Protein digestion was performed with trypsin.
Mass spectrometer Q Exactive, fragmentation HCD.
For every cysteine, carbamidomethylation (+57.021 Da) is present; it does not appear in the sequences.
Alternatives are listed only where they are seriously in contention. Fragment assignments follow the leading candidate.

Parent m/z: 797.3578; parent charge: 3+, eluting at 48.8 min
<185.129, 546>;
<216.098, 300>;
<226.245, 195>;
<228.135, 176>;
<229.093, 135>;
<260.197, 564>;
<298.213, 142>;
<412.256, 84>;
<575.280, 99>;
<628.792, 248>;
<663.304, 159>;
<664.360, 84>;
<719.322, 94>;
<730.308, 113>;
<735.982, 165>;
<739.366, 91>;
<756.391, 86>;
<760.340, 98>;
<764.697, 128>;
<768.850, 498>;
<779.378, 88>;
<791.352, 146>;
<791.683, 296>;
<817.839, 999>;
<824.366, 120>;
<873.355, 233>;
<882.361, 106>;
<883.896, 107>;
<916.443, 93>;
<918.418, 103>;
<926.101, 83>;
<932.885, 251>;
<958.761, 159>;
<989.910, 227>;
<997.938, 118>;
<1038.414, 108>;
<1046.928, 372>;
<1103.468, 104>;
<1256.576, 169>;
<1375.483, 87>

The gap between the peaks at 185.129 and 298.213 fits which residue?
Gap of 113.084 observed, consistent with residue mass 113.084 for leucine or isoleucine (L/I).

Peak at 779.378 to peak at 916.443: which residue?
A residue mass of 137.059, that of histidine (H), matches the observed gap of 137.065.

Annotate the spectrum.
y2 260.197; y7 779.378; y8 916.443; y11 1256.576; y11++ 628.792; y14++ 817.839; y15++ 882.361; y16++ 932.885; y17++ 989.910; y18++ 1046.928; y19++ 1103.468; y19+++ 735.982; b2 185.129; b3 298.213; b4 412.256; b7 756.391; y12-H3PO4++ 663.304; y14-H3PO4++ 768.850; y15-H2O++ 873.355; y16-H3PO4++ 883.896; y18-H3PO4++ 997.938; y18-NH3++ 1038.414; b7-NH3 739.366; parent-H3PO4+++ 764.697; parent-H2O+++ 791.352; parent-NH3+++ 791.683; internal-NT 216.098; internal-IN 228.135; internal-NN 229.093

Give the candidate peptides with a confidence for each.
LAINNTEPNS(+79.97)PDQHDSTTDIK
Chance of being right: 99%